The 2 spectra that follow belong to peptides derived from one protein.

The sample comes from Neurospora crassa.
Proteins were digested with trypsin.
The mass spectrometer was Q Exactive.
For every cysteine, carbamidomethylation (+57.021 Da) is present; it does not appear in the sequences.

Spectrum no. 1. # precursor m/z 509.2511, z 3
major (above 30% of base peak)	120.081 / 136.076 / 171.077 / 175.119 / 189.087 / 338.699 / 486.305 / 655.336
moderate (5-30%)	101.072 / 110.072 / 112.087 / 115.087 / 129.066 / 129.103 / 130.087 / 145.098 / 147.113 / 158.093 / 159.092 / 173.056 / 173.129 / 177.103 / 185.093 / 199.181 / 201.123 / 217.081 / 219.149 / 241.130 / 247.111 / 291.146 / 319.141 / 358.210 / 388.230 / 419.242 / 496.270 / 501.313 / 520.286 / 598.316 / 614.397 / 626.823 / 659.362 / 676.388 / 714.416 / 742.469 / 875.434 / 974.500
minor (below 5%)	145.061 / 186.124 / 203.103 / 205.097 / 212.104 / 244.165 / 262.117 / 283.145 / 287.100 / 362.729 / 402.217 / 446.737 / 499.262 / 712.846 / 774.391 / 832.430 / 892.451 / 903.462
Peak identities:
  112.087 Imm-R-NH3
  120.081 Imm-F
  145.061 internal DG-CO
  158.093 y1-NH3+
  173.056 internal DG
  173.129 internal VT-CO
  175.119 y1+
  177.103 internal GF-CO
  189.087 a2+
  201.123 internal VT
  205.097 internal GF
  217.081 b2+
  262.117 internal GGF
  287.100 internal DGGG
  319.141 internal GGGF
  338.699 y5++
  402.217 y3-NH3+
  419.242 y3+
  446.737 y7++
  496.270 y8++
  598.316 y10++
  626.823 y11++
  655.336 y12++
  659.362 y5-NH3+
  676.388 y5+
  712.846 y13++
  774.391 y6-NH3+
  875.434 y7-NH3+
  892.451 y7+
  974.500 y8-NH3+
Best match: TDGGGFVTDTRPFR
Estimated probability: 99%

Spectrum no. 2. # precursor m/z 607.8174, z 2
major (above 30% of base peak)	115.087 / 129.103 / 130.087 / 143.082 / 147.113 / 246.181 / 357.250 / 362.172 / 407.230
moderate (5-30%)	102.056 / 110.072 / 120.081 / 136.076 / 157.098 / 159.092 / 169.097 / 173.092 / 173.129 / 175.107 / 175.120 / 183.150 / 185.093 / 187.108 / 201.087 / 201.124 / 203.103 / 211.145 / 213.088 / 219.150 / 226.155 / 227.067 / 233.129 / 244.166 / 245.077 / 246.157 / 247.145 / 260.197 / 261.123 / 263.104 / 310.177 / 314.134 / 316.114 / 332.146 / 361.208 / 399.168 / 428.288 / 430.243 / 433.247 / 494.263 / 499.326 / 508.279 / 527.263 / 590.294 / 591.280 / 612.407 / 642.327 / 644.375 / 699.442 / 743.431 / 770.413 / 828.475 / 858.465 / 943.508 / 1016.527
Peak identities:
  102.056 Imm-E
  115.087 a2+
  129.103 y1-H2O+
  130.087 y1-NH3+
  143.082 b2+
  147.113 y1+
  260.197 y2+
  316.114 internal AED
  357.250 y3+
  428.288 y4+
  499.326 y5+
  612.407 y6+
  699.442 y7+
  828.475 y8+
  943.508 y9+
Best match: AAEDESLAAPLK
Estimated probability: 99%

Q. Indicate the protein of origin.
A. Glutamate-rich WD repeat-containing protein 1 (NCU09521, Q7S1P4).

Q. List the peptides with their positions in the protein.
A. AAEDESLAAPLK (5-16), TDGGGFVTDTRPFR (289-302).

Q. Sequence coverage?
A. That is 26 of 490 residues, so 5%.